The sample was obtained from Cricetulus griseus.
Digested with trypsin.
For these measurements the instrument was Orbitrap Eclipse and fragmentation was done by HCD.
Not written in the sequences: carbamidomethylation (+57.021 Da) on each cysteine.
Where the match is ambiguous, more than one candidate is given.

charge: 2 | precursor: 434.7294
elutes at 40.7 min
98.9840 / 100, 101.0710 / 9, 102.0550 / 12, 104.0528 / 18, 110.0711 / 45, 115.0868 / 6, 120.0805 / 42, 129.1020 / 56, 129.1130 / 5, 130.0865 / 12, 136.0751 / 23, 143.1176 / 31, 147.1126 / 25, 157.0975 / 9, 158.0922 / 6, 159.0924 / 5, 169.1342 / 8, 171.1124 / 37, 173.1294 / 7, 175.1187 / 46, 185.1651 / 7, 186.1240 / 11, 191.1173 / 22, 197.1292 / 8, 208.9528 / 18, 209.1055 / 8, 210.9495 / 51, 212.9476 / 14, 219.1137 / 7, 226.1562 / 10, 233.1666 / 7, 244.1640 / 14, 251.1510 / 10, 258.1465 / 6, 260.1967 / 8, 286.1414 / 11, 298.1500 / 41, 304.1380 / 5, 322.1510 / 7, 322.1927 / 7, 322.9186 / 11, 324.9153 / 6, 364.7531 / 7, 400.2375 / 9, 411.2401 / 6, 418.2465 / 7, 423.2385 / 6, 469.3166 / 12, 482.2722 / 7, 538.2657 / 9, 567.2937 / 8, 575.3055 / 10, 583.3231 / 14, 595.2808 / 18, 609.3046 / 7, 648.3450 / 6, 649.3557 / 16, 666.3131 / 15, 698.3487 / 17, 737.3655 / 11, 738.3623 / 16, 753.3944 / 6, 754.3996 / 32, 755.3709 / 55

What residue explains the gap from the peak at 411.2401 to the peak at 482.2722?
The match is alanine (A): gap 71.0321, residue mass 71.0371.

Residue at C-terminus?
Alanine [A].

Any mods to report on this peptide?
Nope.

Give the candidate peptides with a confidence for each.
LGDTALHAA (almost certain, 99%)

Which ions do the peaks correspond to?
  110.0711 immonium H
  143.1176 a2
  171.1124 b2
  258.1465 a3
  286.1414 b3
  298.1500 y3
  411.2401 y4
  423.2385 TALH internal
  482.2722 y5
  583.3231 y6
  698.3487 y7
  737.3655 y8-H2O
  755.3709 y8